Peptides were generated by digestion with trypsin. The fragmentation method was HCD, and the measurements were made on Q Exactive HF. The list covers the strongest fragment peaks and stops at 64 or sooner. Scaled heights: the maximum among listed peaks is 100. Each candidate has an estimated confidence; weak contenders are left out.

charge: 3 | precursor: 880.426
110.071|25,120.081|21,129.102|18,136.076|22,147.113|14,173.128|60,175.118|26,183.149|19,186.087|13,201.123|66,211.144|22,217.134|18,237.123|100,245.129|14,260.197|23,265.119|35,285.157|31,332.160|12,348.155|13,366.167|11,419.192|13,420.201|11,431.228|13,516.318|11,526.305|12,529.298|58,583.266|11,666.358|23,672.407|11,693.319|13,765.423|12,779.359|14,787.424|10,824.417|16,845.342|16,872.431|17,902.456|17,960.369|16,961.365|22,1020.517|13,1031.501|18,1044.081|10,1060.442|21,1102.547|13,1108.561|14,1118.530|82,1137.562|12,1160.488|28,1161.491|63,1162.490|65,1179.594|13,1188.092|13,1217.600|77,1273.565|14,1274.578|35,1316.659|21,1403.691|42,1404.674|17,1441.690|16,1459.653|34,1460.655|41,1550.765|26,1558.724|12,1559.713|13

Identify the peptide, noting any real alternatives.
TYTAYLDLEKDFADEVVHPGDLK
Certainty: 0.90

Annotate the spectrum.
* 110.071 = immonium H
* 120.081 = immonium F
* 129.102 = y(1)-H2O
* 136.076 = immonium Y
* 147.113 = y(1)
* 237.123 = a(2)
* 260.197 = y(2)
* 265.119 = b(2)
* 348.155 = b(3)-H2O
* 366.167 = b(3)
* 419.192 = b(4)-H2O
* 529.298 = y(5)
* 666.358 = y(6)
* 765.423 = y(7)
* 1020.517 = y(18)++
* 1108.561 = y(10)
* 1137.562 = y(20)++
* 1179.594 = y(11)
* 1188.092 = y(21)++
* 1441.690 = y(13)

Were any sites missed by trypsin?
1 found, after K10.